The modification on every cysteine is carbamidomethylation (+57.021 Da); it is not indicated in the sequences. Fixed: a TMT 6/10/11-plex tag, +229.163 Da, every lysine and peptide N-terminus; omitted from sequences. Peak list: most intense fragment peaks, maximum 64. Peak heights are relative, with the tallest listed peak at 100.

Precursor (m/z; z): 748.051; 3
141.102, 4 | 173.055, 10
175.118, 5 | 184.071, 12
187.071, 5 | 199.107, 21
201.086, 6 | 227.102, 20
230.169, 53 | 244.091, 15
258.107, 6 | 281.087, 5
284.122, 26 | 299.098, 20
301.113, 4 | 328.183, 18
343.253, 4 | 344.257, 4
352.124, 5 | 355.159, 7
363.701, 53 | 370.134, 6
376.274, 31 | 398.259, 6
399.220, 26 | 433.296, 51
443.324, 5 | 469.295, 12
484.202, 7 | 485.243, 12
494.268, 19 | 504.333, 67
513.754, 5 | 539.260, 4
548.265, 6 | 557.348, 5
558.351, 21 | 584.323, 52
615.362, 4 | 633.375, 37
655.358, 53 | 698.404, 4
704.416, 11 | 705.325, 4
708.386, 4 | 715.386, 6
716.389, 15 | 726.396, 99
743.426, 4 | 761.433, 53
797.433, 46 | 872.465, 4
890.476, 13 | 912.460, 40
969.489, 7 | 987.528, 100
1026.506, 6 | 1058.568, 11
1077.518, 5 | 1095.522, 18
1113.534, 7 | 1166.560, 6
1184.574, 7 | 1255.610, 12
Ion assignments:
| m/z | ion |
|---|---|
| 376.274 | y1 |
| 433.296 | y2 |
| 504.333 | y3 |
| 633.375 | y4 |
| 704.416 | y5 |
| 761.433 | y6 |
| 890.476 | y7 |
| 987.528 | y8 |
| 494.268 | y8++ |
| 1058.568 | y9 |
| 398.259 | b2 |
| 469.295 | b3 |
| 584.323 | b4 |
| 655.358 | b5 |
| 726.396 | b6 |
| 797.433 | b7 |
| 912.460 | b8 |
| 969.489 | b9 |
| 1026.506 | b10 |
| 1113.534 | b11 |
| 1184.574 | b12 |
| 1255.610 | b13 |
| 615.362 | y4-H2O |
| 743.426 | y6-H2O |
| 872.465 | y7-H2O |
| 708.386 | b6-H2O |
| 1095.522 | b11-H2O |
| 1166.560 | b12-H2O |
| 698.404 | a6 |
| 173.055 | int. DG |
| 187.071 | int. AD |
| 199.107 | int. PE-CO |
| 201.086 | int. AE |
| 227.102 | int. PE |
| 244.091 | int. ADG |
| 258.107 | int. AAD |
| 284.122 | int. PEG |
| 301.113 | int. ADGG |
| 355.159 | int. APEG |
| 484.202 | int. PEGAE |
| 230.169 | whole tag |
Peptide call: PAADAAADGGSAAPEGAEAGK
Posterior probability: 0.99
Modified residues: only the fixed ones
Chemical formula: C88[13C]8H154N24[15N]2O35
Calculated monoisotopic mass: 2241.1279 Da
Matched intensity: 79%
Backbone bonds with an ion: 19 of 20
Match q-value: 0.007
Source protein: Uncharacterized protein (CHLRE_09g400923v5, A0A2K3DF11)
Measured neutral mass: 2241.131 Da
Order not fixed by the main ion series: P1-A2

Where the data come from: Material from Chlamydomonas reinhardtii was analysed. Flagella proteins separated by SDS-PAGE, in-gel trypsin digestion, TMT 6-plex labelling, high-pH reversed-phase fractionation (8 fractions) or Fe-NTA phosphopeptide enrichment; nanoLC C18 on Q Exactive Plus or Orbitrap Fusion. Sample conditions: method: TMT 6-plex, Q Exactive Plus. Protein cleavage by trypsin. The spectra were recorded with HCD fragmentation.